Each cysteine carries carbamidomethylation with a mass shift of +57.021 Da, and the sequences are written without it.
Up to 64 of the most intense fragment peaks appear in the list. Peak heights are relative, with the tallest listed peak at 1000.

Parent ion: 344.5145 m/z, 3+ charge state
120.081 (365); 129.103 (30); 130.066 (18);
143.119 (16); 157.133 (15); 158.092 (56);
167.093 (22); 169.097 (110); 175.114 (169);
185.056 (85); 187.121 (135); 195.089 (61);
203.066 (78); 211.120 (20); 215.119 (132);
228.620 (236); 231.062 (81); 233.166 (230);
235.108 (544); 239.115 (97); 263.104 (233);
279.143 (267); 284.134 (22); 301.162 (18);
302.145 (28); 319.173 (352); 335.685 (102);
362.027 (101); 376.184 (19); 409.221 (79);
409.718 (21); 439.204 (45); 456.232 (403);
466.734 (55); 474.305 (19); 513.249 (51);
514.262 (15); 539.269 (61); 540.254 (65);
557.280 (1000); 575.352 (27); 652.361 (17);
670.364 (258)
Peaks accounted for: 120.08 imm. F; 158.09 y1-NH3; 167.09 HG-CO internal; 195.09 HG internal; 211.12 TH-CO internal; 228.62 y4^2; 235.11 DF-CO internal; 239.12 TH internal; 263.10 DF internal; 279.14 y5^2; 301.16 y3-H2O; 302.15 y3-NH3; 319.17 y3; 335.69 y6^2; 376.18 DFI internal; 409.22 y7^2; 439.20 y4-NH3; 456.23 y4; 466.73 y8^2; 539.27 y5-H2O; 540.25 y5-NH3; 557.28 y5; 670.36 y6
Interpretation: VDFITHGSR (secure)
Modified residues: none
Error: +2.0 ppm
Bonds covered: 6 of 8
Taxon: Brucella abortus
Precursor neutral mass: 1030.522 Da
Stretches of unproven order: G7-R9

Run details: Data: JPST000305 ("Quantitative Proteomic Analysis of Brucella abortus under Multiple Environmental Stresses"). The analysed material came from Brucella abortus. Experimental condition: strain: 104-M; material: cells. Digested with trypsin. The spectra were recorded on Q Exactive.